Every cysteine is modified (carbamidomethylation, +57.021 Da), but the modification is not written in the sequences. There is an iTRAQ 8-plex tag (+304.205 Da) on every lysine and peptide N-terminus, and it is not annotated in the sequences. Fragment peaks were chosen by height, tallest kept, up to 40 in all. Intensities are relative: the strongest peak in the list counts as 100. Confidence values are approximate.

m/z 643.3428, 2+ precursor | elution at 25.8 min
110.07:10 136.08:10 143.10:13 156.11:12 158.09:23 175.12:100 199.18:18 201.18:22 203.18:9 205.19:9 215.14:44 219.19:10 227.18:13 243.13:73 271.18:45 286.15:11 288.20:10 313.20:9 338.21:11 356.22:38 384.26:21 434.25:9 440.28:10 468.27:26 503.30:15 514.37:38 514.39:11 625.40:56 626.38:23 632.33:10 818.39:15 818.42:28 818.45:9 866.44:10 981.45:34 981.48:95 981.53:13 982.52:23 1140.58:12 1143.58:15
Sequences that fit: {"YWETVQR": "confident, 98%"}
Molecular formula: C52[13C]7H88N15[15N]O16; Mass error: -4.6 ppm; Source protein: Acetyl-coenzyme A synthetase (ACSS1, A0ABI7VY41)
Fragment assignments: {"Imm-Y": 136.08, "y1-NH3": 158.09, "y1": 175.12, "y2-NH3": 286.15, "a1": 440.28, "b1": 468.27, "y4": 503.30, "y6": 818.42, "b4-H2O": 866.44}

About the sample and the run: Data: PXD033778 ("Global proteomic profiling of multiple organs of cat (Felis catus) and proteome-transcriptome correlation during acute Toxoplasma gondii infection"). Derived from Felis catus. Experimental condition: time: 7 days post-infection. The peptides result from digestion with trypsin. Instrument of acquisition: TripleTOF 5600.